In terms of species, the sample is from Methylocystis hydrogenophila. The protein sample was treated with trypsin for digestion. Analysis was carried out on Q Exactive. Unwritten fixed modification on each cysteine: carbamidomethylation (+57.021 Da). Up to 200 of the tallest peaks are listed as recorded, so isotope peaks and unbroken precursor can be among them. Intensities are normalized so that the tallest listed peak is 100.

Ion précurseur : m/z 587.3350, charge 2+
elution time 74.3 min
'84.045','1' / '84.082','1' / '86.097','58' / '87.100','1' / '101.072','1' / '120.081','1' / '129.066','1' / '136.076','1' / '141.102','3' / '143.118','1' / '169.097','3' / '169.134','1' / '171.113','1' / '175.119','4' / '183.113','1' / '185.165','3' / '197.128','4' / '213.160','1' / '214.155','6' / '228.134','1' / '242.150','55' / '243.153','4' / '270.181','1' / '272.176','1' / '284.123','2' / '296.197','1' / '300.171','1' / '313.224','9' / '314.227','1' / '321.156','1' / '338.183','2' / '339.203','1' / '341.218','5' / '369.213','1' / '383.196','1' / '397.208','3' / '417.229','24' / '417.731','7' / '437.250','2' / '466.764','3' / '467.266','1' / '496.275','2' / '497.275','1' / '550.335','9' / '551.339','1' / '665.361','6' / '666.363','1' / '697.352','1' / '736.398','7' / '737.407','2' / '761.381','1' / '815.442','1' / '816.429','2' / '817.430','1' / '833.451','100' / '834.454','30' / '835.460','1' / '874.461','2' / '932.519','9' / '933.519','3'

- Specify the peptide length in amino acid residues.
  The peptide is 11 residues long.

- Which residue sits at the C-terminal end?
  Residue: arginine (R).

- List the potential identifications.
  AGIVPADIVYR (0.99)

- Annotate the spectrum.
  833.45: y7
86.10: immonium L/I
242.15: b3
834.45: y7 isotope
417.23: y7++
550.34: y4
932.52: y8
313.22: a4
417.73: y7++ isotope
736.40: y6
214.16: a3
665.36: y5
341.22: b4
243.15: b3 isotope
175.12: y1
197.13: int. VP
141.10: int. PA-CO
185.17: int. IV-CO
169.10: int. PA
466.76: y8++
933.52: y8 isotope
397.21: int. PADI
284.12: int. PAD
437.25: y3
816.43: y7-NH3
338.18: y2
737.41: y6 isotope
496.28: int. PADIV
551.34: y4 isotope
171.11: int. GI
270.18: int. GIV
666.36: y5 isotope
87.10: immonium L/I isotope
467.27: y8++ isotope
136.08: immonium Y
129.07: b2
213.16: int. IV
143.12: int. GI-CO
314.23: a4 isotope
321.16: y2-NH3
169.13: int. VP-CO
817.43: y7-NH3 isotope
815.44: y7-H2O
497.28: int. PADIV isotope
835.46: y7 2nd isotope
101.07: a2

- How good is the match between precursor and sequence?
  We calculate m/z 587.3350, so the error is +0.1 ppm.

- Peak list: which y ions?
  y1, y2, y3, y4, y5, y6, y7 and y8.

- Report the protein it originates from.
  Circularly permuted type 2 ATP-grasp protein (F7D13_05980, A0ABX6EI33, Methylocystis rosea), residues 112 to 122 (shared; other genes: 1).